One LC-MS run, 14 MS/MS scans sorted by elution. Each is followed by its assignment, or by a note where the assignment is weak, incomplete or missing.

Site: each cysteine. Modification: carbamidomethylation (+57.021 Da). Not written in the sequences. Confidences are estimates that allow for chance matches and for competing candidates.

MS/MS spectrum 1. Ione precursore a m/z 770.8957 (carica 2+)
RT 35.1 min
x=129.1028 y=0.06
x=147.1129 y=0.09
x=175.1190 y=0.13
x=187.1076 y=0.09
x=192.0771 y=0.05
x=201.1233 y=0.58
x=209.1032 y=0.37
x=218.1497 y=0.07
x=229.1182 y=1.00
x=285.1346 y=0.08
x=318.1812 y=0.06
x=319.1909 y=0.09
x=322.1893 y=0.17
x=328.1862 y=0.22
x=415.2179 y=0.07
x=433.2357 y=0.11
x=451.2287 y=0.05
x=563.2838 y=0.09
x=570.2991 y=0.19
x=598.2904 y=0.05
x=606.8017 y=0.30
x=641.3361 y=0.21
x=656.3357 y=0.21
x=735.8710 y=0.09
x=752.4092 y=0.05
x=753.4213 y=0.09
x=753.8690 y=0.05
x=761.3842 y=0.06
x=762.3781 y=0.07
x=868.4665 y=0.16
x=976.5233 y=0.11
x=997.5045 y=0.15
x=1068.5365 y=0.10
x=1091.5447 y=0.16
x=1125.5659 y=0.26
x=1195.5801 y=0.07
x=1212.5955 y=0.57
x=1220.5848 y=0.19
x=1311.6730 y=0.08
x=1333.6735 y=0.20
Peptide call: DLVSGAENLAHNTAK isolated at M+1, 0.99
What each peak is: y1-H2O (129.1028), y1 (147.1129), int(VS) (187.1076), a2 (201.1233), int(AH) (209.1032), y2 (218.1497), b2 (229.1182), int(LAH) (322.1893), b3 (328.1862), b4 (415.2179), y4 (433.2357), y11(2+) (563.2838), y5 (570.2991), y12-NH3(2+) (598.2904), y12(2+) (606.8017), y6 (641.3361), y13(2+) (656.3357), precursor-H2O(2+) (761.3842), y8 (868.4665), y9 (997.5045), y10 (1068.5365), y11 (1125.5659), y12-NH3 (1195.5801), y12 (1212.5955), y13 (1311.6730)

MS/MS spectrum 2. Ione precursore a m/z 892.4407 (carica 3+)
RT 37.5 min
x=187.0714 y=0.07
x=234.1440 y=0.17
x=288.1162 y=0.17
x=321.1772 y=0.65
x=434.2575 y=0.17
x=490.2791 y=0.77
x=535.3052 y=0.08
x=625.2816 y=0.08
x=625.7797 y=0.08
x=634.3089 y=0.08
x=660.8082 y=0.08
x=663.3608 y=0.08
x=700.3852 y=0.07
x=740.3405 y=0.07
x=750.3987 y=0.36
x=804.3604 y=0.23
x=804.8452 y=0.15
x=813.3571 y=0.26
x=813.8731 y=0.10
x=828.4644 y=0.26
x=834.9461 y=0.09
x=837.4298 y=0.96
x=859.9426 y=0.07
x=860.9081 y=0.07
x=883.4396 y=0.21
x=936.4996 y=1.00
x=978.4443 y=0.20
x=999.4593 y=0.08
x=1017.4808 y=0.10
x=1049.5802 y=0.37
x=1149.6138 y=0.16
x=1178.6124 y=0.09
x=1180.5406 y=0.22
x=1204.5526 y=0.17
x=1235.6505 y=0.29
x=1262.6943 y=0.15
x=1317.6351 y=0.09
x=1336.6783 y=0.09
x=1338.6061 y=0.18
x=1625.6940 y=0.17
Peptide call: KVNLTSDDGSYSATGEIVSSQTISSK isolated at M+1, 0.99
What each peak is: int(GE) (187.0714), y2 (234.1440), int(TGE) (288.1162), y3 (321.1772), y4 (434.2575), y5 (535.3052), b12-H2O(2+) (625.2816), b12-NH3(2+) (625.7797), b13-H2O(2+) (660.8082), y6 (663.3608), b15-NH3(2+) (740.3405), y7 (750.3987), b16-H2O(2+) (804.3604), b16-NH3(2+) (804.8452), b16(2+) (813.3571), y8 (837.4298), b17-H2O(2+) (860.9081), y9 (936.4996), b10-H2O (999.4593), b10 (1017.4808), y10 (1049.5802), y11 (1178.6124), b11 (1180.5406), y12 (1235.6505), y13 (1336.6783), b13 (1338.6061), b16 (1625.6940)

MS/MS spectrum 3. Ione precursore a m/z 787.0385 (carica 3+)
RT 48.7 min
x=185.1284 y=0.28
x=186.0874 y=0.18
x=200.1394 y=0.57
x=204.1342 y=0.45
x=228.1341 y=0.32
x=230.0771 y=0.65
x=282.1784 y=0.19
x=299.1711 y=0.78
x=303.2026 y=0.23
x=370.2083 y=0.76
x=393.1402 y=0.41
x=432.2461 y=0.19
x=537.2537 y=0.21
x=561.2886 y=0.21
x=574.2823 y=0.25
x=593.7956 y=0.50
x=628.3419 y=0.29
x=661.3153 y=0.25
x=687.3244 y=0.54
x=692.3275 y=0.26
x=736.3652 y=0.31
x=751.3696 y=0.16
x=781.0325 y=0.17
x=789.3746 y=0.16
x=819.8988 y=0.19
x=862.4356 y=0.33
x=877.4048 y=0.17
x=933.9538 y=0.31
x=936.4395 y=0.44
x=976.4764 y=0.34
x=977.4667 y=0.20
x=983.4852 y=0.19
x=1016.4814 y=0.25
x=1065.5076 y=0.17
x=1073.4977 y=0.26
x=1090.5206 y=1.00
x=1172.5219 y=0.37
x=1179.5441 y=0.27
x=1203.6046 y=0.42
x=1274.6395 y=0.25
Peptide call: N(+0.98)NYVLDHTVDIHFQSPENSK isolated at M+1, 0.45; or NN(+0.98)YVLDHTVDIHFQSPENSK isolated at M+1, 0.40
What each peak is under the best match: b2 (230.0771), b3 (393.1402), y9(2+) (537.2537), y5 (574.2823), y10(2+) (593.7956), y6 (661.3153), y12-NH3(2+) (692.3275), y13(2+) (751.3696), precursor-NH3(3+) (781.0325), y7 (789.3746), y14(2+) (819.8988), y15(2+) (877.4048), y16(2+) (933.9538), y8 (936.4395), y17(2+) (983.4852), y9 (1073.4977), b10 (1172.5219)

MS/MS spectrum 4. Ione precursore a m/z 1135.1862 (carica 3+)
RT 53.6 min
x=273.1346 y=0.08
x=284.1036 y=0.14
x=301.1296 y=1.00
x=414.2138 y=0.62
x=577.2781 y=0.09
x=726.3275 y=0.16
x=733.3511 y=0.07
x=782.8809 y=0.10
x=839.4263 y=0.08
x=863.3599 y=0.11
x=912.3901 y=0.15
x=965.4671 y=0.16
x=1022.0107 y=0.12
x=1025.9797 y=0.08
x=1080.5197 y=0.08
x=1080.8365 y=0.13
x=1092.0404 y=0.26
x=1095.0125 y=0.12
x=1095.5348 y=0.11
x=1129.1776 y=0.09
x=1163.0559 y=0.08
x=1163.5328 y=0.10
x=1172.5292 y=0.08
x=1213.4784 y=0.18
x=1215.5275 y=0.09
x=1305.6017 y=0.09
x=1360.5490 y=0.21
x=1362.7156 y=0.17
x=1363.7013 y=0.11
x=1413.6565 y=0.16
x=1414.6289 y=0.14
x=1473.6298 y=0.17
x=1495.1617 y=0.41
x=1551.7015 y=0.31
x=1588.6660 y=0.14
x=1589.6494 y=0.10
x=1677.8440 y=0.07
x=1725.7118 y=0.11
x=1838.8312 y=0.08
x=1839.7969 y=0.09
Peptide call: YHIYSEGEVHHLVIHDIFGEDADEYVCR isolated at M+1, 0.99
What each peak is: a2 (273.1346), b2 (301.1296), b3 (414.2138), b4 (577.2781), y5 (726.3275), b12(2+) (733.3511), b13(2+) (782.8809), b14(2+) (839.4263), y14(2+) (863.3599), y7 (912.3901), b16(2+) (965.4671), b17(2+) (1022.0107), y17(2+) (1025.9797), b18(2+) (1095.5348), precursor-NH3(3+) (1129.1776), y19(2+) (1163.0559), y10 (1213.4784), b10 (1215.5275), y22(2+) (1305.6017), y11 (1360.5490), y24(2+) (1413.6565), y12 (1473.6298), y25(2+) (1495.1617), y26(2+) (1551.7015), y13 (1588.6660), b14 (1677.8440), y14 (1725.7118), y15 (1838.8312)

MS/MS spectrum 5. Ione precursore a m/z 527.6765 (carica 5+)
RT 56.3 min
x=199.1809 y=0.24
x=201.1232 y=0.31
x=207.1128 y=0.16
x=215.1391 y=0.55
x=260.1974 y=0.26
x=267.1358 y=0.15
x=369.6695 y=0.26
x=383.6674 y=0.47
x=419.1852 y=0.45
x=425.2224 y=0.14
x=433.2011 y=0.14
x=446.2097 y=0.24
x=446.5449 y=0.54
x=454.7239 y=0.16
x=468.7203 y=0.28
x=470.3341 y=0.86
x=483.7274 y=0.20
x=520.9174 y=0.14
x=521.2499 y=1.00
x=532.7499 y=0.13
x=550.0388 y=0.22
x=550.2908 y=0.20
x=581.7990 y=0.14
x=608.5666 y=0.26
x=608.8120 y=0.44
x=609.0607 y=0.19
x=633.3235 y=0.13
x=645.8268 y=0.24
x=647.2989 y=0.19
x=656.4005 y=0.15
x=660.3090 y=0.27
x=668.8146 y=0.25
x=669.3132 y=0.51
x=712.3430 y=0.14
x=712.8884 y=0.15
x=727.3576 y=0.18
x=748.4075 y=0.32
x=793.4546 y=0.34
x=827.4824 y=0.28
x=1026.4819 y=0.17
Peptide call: TVAYHEAGHAVAGWFLQHADPLLK isolated at M+3, 0.90
What each peak is: b2 (201.1232), y2 (260.1974), y4 (470.3341), b9(2+) (483.7274), y6 (656.4005), y12(2+) (712.8884), y13(2+) (748.4075), y7 (793.4546)

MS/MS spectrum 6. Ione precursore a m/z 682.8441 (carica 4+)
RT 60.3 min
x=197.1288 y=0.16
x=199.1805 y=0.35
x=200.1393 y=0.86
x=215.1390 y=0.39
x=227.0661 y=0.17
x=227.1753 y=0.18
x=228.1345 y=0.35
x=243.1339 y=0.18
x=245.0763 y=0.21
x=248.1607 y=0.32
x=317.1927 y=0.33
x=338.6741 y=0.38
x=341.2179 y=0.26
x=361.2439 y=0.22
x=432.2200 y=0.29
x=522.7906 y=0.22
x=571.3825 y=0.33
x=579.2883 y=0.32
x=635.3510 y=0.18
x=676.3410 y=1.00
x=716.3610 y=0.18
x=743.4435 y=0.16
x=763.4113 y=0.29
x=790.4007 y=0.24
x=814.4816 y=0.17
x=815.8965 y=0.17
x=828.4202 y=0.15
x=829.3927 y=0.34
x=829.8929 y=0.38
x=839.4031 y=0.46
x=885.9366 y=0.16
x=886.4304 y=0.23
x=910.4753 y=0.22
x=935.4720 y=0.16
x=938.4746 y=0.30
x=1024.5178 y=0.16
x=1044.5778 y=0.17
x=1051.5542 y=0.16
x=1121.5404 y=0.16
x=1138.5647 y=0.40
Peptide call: EDLGINLHHWHWHLVYPFDAAR isolated at M+2, 0.90
What each peak is: int(IN-CO) (200.1393), b2-H2O (227.0661), int(IN) (228.1345), b2 (245.0763), y3 (317.1927), y6(2+) (338.6741), int(INL) (341.2179), y4 (432.2200), y5 (579.2883), y6 (676.3410), y19(3+) (790.4007), b13-H2O(2+) (829.3927), b13-H2O(2+) isotope (829.8929), y7 (839.4031), b14-H2O(2+) (885.9366), b14-NH3(2+) (886.4304), b15-H2O(2+) (935.4720), y8 (938.4746), y9 (1051.5542)

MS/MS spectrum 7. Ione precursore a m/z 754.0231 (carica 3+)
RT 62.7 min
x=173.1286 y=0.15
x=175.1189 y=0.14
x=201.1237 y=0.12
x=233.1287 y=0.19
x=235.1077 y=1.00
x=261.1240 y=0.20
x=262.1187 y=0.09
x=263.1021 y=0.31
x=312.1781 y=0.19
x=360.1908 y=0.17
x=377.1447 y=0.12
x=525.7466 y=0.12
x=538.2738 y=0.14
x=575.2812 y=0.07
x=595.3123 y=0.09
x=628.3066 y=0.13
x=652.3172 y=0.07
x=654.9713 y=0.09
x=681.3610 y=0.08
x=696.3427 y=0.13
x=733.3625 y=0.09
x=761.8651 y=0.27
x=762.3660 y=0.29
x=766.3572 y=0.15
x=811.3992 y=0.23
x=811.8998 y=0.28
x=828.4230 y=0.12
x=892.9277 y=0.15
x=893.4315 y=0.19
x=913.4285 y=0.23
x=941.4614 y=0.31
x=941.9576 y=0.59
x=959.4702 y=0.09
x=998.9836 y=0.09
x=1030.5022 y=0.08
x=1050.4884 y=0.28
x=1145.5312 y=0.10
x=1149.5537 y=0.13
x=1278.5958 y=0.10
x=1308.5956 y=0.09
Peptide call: DFNPYVMLEVHFNNPEHR isolated at M+2, 0.99
What each peak is: y1 (175.1189), a2 (235.1077), y4-NH3(2+) (261.1240), int(FN) (262.1187), b2 (263.1021), y2 (312.1781), int(PYV) (360.1908), b3 (377.1447), y8(2+) (525.7466), y4 (538.2738), y9(2+) (575.2812), y5 (652.3172), y11(2+) (696.3427), int(PYVMLE) (733.3625), y12(2+) (761.8651), y12(2+) isotope (762.3660), y6 (766.3572), y13(2+) (811.3992), y13(2+) isotope (811.8998), y14(2+) (892.9277), y14(2+) isotope (893.4315), y7 (913.4285), y15(2+) (941.4614), y15(2+) isotope (941.9576), y8 (1050.4884), y9 (1149.5537), y10 (1278.5958)

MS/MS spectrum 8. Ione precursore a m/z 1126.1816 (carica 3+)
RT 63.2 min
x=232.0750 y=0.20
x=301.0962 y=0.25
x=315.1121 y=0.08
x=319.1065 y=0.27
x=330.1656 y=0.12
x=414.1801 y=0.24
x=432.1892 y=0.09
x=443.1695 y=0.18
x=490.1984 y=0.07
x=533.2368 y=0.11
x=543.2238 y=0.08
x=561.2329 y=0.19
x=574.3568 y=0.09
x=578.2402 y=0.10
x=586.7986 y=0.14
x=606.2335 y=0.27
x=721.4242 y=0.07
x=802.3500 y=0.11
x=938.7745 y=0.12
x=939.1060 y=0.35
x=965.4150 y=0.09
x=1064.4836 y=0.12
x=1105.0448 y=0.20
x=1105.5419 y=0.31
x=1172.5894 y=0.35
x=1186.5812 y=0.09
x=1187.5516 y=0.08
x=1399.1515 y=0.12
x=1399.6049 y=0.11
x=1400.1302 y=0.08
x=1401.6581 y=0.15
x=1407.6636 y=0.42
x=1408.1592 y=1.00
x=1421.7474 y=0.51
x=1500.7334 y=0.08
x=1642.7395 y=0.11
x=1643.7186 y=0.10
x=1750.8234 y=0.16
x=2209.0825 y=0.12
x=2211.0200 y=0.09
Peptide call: ACSLEPGCQYPVYVSYVNDGPCHFSVQLK isolated at M+2, 0.90
What each peak is: b2 (232.0750), b3-H2O (301.0962), int(PGC) (315.1121), b3 (319.1065), int(SLE) (330.1656), b4-H2O (414.1801), b4 (432.1892), int(PGCQ) (443.1695), int(CSLE) (490.1984), a5 (533.2368), b5-H2O (543.2238), b5 (561.2329), y5 (574.3568), y10(2+) (586.7986), int(PGCQY) (606.2335), y6 (721.4242), y19(2+) (1105.0448), y19(2+) isotope (1105.5419), y10 (1172.5894), y20(2+) (1186.5812), y24-NH3(2+) (1399.1515), y12 (1401.6581), y24(2+) (1407.6636), y24(2+) isotope (1408.1592), y13 (1500.7334), y28-NH3(2+) (1643.7186), y15 (1750.8234), y19 (2209.0825)

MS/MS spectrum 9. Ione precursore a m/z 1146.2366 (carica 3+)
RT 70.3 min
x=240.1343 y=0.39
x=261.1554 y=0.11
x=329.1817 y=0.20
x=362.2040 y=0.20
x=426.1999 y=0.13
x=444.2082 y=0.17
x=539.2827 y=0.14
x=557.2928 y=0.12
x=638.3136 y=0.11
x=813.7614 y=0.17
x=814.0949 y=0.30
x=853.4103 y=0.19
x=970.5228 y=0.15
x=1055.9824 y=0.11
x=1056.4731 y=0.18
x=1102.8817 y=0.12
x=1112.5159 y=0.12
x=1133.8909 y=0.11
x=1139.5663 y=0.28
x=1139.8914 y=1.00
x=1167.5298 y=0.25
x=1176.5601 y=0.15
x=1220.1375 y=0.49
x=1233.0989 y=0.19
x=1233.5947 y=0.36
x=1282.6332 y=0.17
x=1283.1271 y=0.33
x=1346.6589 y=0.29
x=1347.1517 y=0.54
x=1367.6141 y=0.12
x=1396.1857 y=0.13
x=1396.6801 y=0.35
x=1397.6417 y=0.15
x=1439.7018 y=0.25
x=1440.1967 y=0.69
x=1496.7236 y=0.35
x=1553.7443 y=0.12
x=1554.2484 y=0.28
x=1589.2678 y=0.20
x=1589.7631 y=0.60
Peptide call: EKADLSVQVIQLSERLEEAEGGAESQFETNK isolated at M+2, 0.70; or EKADLSVQ(+0.98)VIQLSERLEEAEGGAESQFETNK isolated at M+1, 0.20; or EKADLSVQVIQ(+0.98)LSERLEEAEGGAESQFETNK isolated at M+1, 0.05
The 1 Da shift has two readings: isotope or deamidation.
What each peak is under the best match: b2-H2O (240.1343), y2 (261.1554), b3 (329.1817), y3 (362.2040), b4-H2O (426.1999), b4 (444.2082), b5-H2O (539.2827), b5 (557.2928), y5 (638.3136), y7 (853.4103), b9 (970.5228), y19(2+) (1055.9824), y20(2+) (1112.5159), precursor-H2O(3+) (1139.5663), precursor-NH3(3+) (1139.8914), y11 (1167.5298), y21(2+) (1176.5601), y22(2+) (1233.0989), y22(2+) isotope (1233.5947), y23(2+) (1282.6332), b24-NH3(2+) (1283.1271), y24(2+) (1346.6589), y24(2+) isotope (1347.1517), y13 (1367.6141), y25(2+) (1396.1857), y25(2+) isotope (1396.6801), y26(2+) (1439.7018), y26(2+) isotope (1440.1967), y28(2+) (1553.7443), y28(2+) isotope (1554.2484), y29(2+) (1589.2678), y29(2+) isotope (1589.7631)

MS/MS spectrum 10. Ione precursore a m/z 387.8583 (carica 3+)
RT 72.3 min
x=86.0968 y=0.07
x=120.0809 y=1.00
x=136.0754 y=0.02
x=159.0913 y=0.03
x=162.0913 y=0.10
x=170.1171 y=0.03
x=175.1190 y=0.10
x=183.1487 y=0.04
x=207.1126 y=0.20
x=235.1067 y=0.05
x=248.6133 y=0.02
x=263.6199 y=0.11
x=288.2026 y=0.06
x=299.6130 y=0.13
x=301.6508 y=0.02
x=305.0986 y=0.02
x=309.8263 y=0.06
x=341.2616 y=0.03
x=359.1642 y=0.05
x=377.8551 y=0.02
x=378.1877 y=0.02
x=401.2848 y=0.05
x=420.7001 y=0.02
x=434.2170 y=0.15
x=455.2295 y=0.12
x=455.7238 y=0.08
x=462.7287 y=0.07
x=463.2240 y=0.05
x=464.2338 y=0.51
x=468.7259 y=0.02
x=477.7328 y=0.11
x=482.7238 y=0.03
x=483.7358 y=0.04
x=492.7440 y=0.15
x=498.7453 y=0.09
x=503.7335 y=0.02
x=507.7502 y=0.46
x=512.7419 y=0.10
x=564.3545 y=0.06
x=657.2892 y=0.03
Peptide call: FSPIDYLLR, carrying a calcium ion in place of two protons (+37.947 Da) at an undetermined site, 0.90
What each peak is: imm. L/I (86.0968), imm. F (120.0809), imm. Y (136.0754), y1 (175.1190), a2 (207.1126), b2 (235.1067), y2 (288.2026), y7(3+) (309.8263), y5(2+) (359.1642), y3 (401.2848), y7-H2O(2+) (455.2295), y7-NH3(2+) (455.7238), y7(2+) (464.2338), y8-H2O(2+) (498.7453), y8(2+) (507.7502), y4 (564.3545)

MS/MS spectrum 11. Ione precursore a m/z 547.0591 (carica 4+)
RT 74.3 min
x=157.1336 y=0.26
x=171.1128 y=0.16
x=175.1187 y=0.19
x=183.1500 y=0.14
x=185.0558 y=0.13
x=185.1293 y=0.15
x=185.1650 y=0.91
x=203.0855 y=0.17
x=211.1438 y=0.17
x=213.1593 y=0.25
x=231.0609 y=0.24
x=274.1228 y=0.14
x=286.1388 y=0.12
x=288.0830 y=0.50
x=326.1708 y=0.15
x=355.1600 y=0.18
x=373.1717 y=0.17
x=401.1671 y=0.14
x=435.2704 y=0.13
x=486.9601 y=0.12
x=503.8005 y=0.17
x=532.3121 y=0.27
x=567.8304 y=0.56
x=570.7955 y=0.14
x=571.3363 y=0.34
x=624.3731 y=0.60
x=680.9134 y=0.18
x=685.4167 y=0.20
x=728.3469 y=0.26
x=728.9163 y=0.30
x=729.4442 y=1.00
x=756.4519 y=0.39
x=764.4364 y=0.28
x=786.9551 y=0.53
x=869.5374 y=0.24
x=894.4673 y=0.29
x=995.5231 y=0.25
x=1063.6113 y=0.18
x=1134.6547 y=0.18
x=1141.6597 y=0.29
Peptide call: LVDN(+0.98)GIDPLLAGHIAHLFIR, 0.95
What each peak is: int(LA-CO) (157.1336), int(GI) (171.1128), y1 (175.1187), int(PL-CO) (183.1500), int(LA) (185.1293), a2 (185.1650), int(PL) (211.1438), b2 (213.1593), int(DN(+0.98)) (231.0609), int(N(+0.98)GI) (286.1388), int(DN(+0.98)G) (288.0830), int(IDP) (326.1708), int(DN(+0.98)GI) (401.1671), y3 (435.2704), y8(2+) (503.8005), y9(2+) (532.3121), y10(2+) (567.8304), y11(2+) (624.3731), y12(2+) (680.9134), y5 (685.4167), b7 (728.3469), y13(2+) (729.4442), y6 (756.4519), y14(2+) (786.9551), y7 (869.5374), y9 (1063.6113), y10 (1134.6547)

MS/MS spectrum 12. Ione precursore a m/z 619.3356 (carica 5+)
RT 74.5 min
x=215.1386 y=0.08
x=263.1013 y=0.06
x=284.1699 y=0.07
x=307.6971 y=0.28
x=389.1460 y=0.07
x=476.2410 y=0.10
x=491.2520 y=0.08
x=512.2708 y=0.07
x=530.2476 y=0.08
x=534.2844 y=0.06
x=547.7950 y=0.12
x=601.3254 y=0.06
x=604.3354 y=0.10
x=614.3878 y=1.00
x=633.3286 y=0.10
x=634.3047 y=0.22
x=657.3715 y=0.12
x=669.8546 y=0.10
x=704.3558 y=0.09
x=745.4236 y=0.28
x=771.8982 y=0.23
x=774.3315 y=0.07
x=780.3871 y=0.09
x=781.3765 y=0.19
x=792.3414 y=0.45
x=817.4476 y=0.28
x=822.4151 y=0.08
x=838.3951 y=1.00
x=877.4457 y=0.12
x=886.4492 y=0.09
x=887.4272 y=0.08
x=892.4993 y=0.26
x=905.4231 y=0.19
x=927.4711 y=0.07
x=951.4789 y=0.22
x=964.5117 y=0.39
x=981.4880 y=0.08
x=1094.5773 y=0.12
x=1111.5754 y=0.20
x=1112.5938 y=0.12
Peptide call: APDAERLDIILLGATGFTGIHCIPYLHK isolated at M+1, 0.90
What each peak is: y2 (284.1699), b9(2+) (491.2520), y8(2+) (534.2844), b10(2+) (547.7950), b11(2+) (604.3354), y5 (657.3715), y11(2+) (669.8546), y13(2+) (771.8982), y14(2+) (822.4151), y16-H2O(2+) (877.4457), y16(2+) (886.4492), b9 (981.4880), b10 (1094.5773)

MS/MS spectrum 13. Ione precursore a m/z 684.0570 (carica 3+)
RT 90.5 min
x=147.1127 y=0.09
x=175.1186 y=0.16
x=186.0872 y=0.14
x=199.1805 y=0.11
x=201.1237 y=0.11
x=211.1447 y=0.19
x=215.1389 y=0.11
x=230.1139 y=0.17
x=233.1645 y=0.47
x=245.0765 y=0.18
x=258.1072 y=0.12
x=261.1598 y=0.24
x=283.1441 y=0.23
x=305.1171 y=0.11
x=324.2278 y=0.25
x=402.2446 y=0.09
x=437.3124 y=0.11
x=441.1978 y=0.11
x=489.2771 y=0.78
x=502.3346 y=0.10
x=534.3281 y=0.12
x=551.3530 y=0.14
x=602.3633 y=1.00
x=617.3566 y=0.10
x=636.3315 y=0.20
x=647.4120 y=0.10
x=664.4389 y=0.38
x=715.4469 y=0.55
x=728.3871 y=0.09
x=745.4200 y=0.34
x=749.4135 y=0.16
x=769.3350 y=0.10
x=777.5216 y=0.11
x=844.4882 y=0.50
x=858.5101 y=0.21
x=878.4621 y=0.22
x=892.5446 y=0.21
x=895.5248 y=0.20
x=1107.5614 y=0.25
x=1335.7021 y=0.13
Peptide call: PLLINLLDEGQEIISNLR, 0.99
What each peak is: y1 (175.1186), int(GQ) (186.0872), int(IS) (201.1237), b2 (211.1447), int(QE-CO) (230.1139), int(DE) (245.0765), int(QE) (258.1072), b3 (324.2278), y3 (402.2446), b4 (437.3124), y4 (489.2771), b5-NH3 (534.3281), b5 (551.3530), y5 (602.3633), b6-NH3 (647.4120), b6 (664.4389), y6 (715.4469), b7 (777.5216), y7 (844.4882), b8 (892.5446), b12 (1335.7021)

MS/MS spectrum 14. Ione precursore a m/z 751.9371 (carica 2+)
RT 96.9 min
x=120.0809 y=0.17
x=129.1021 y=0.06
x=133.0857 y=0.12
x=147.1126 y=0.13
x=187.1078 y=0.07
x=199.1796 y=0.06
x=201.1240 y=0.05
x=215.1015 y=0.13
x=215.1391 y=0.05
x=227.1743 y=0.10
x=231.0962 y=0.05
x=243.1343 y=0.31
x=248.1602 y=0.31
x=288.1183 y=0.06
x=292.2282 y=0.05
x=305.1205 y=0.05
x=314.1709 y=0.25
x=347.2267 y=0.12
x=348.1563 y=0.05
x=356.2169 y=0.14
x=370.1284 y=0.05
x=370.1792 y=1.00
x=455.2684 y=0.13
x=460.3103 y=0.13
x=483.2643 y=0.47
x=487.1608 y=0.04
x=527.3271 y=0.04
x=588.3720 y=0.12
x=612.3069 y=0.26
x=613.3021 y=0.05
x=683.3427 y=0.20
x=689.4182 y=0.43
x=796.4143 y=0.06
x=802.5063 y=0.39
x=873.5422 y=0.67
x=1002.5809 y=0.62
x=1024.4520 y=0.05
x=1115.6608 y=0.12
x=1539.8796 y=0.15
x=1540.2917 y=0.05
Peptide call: CILLEAITQLVTK isolated at M+1, 0.99
What each peak is: y1-H2O (129.1021), y1 (147.1126), int(IL-CO) (199.1796), int(VT) (201.1240), int(IT) (215.1391), int(IL) (227.1743), int(LE) (243.1343), y2 (248.1602), int(LEA) (314.1709), y3 (347.2267), int(LLE) (356.2169), y4 (460.3103), y5 (588.3720), y6 (689.4182), y7 (802.5063), y8 (873.5422), y9 (1002.5809), y10 (1115.6608)

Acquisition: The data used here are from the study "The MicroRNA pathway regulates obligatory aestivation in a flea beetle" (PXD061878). Species sampled: Psylliodes chrysocephalus. Conditions of this sample: material: whole body, adult females (pool of 4). Peptides were produced with trypsin as the protease. The instrument in this experiment was Q Exactive; ions were fragmented by HCD.